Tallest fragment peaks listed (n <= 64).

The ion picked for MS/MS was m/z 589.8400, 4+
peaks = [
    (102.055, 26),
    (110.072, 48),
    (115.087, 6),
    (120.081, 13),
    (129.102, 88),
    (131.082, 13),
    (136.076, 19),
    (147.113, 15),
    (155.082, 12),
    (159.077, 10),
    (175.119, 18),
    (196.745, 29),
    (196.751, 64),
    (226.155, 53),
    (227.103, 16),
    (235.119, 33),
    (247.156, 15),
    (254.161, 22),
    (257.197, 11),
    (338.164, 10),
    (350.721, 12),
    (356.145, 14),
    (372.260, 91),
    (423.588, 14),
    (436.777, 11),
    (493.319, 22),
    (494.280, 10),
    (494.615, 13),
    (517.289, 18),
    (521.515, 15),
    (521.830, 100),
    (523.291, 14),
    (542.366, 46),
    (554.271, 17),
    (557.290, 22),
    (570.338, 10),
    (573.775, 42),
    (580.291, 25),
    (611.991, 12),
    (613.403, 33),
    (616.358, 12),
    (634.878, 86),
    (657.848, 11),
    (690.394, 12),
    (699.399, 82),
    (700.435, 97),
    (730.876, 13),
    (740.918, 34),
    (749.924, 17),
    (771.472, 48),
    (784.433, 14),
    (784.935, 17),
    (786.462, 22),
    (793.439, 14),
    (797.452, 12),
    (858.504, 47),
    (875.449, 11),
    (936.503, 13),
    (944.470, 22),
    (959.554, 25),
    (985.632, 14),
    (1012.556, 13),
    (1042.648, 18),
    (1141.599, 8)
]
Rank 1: KKPRPPPALGPEETSASAGLPKK, near certain, 99%
Molecular formula: C105H178N30O31
Calculated mass: 2355.3274 Da
Cleavages seen: 14 of 22
Source protein: Protein SET (SET, Q01105)
Location: 14-36
Taxon: Homo sapiens
Precursor neutral mass: 2355.331 Da
Identified fragments:
102.06,E immonium
129.10,b2++
131.08,internal SA-CO
147.11,y1
155.08,internal GP
159.08,internal SA
226.16,internal KP
227.10,internal PE
254.16,internal PR
257.20,b2
350.72,y7++
356.15,internal PEE
372.26,y3
423.59,b12+++
436.78,b8++
493.32,b9++
521.83,b10++
542.37,y5
613.40,y6
616.36,internal PRPPPA
634.88,b12++
657.85,y13++
690.39,b13-H2O++
699.40,b13++
700.44,y7
740.92,b14-H2O++
749.92,b14++
771.47,y8
784.43,b15-H2O++
784.94,b15-H2O++ iso1
793.44,b15++
858.50,y9
936.50,b19++
959.55,y10
985.63,b9
1042.65,b10

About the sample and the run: The sample derives from Homo sapiens. Sample conditions: strain: HEK293; material: cells; fraction: 08. Digestion: trypsin. Acquired with HCD fragmentation.